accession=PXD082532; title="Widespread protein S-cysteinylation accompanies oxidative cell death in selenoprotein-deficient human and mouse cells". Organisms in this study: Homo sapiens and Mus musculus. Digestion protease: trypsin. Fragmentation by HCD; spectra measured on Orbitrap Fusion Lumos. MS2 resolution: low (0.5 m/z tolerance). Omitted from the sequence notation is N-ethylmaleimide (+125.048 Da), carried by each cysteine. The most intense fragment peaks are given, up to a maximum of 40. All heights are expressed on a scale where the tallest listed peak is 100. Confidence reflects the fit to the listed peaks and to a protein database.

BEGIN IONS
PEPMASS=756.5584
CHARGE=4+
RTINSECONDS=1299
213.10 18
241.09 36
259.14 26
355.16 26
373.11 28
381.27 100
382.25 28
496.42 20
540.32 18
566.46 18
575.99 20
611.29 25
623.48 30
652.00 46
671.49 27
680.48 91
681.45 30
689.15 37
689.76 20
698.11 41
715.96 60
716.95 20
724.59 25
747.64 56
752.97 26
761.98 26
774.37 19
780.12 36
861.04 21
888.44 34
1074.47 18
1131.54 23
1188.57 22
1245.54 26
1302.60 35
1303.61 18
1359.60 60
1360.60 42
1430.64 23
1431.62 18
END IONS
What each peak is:
241.09  b2-18
259.14  b2
355.16  b3-18
373.11  b3
381.27  y3
382.25  y3 M+1
496.42  y4
566.46  y10(2+)
611.29  y5
623.48  y12(2+)
652.00  y13(2+)
680.48  y14(2+)
698.11  b17(2+)
715.96  y15(2+)
724.59  b18-18(2+)
752.97  b19-18(2+)
761.98  b19(2+)
774.37  y6
780.12  y17(2+)
861.04  y31(3+)
888.44  y7
1074.47  y9
1131.54  y10
1188.57  y11
1245.54  y12
1302.60  y13
1303.61  y13 M+1
1359.60  y14
1360.60  y14 M+1
1430.64  y15
1431.62  y15 M+1
Hits:
1. (+42.01)-TDNAGDQHGGGGGGGGGAGAAGGGGGGENYDDPHK, 85%
Elemental formula: C118H171N43O52
Monoisotopic mass: 3022.2058 Da
Mass error: -0.4 ppm
Intensity explained: 81%
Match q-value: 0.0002
Protein match: Heterogeneous nuclear ribonucleoprotein L (HNRNPL, P14866)
Residues whose order the peaks leave open: T1-D2, G5-G17, G27-E28, P33-K35